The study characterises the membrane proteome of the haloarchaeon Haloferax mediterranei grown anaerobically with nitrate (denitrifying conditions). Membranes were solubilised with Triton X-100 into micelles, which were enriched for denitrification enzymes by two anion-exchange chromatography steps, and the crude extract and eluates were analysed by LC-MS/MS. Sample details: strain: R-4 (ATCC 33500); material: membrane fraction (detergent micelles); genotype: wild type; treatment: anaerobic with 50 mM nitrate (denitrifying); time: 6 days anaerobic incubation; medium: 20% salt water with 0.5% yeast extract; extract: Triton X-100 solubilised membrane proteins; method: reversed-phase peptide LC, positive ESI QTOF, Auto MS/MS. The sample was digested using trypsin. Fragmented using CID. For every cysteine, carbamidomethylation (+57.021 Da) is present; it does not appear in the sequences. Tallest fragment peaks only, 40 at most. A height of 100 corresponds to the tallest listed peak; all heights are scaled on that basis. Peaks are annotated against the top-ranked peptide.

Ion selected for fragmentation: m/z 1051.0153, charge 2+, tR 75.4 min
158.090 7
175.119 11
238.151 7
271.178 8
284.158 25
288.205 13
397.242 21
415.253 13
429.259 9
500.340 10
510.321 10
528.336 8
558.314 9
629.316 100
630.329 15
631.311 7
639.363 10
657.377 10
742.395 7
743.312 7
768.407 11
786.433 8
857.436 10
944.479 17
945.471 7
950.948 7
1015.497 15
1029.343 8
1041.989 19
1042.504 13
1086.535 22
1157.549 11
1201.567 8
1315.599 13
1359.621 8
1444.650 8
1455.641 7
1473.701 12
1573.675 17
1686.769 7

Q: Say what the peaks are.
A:
y1 +R	175.119
y2 +L	288.205
y5 +PED	629.316
y6 +L	742.395
y7 +D	857.436
y8 +S	944.479
y11 +DAA	1201.567
y12 +N	1315.599
y13 +E	1444.650
y14 +E	1573.675
y15 +L	1686.769
y17²⁺ +TI	950.948
b4	415.253
b5 +L	528.336
b6 +E	657.377
b7 +E	786.433
b9 +ND	1015.497
b10 +A	1086.535
b11 +A	1157.549
b13 +SD	1359.621
y1-NH3	158.090
y2-NH3	271.178
b3-H2O	284.158
b4-H2O	397.242
b5-H2O	510.321
b6-H2O	639.363
b7-H2O	768.407
a5	500.340
prec-H2O²⁺	1041.989
prec-NH3²⁺	1042.504

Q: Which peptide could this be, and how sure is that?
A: VTTILEENDAASDLPEDLR (99%)

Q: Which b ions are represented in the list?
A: b4, b5, b6, b7, b9, b10, b11 and b13.

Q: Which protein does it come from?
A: Small ribosomal subunit protein uS15 (rps15P, I3R3R6), residues 75 to 93.

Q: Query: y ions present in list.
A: y1, y2, y5, y6, y7, y8, y11, y12, y13, y14, y15 and y17.

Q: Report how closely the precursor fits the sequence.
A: The expected m/z is 1051.0184, making the error -3.0 ppm.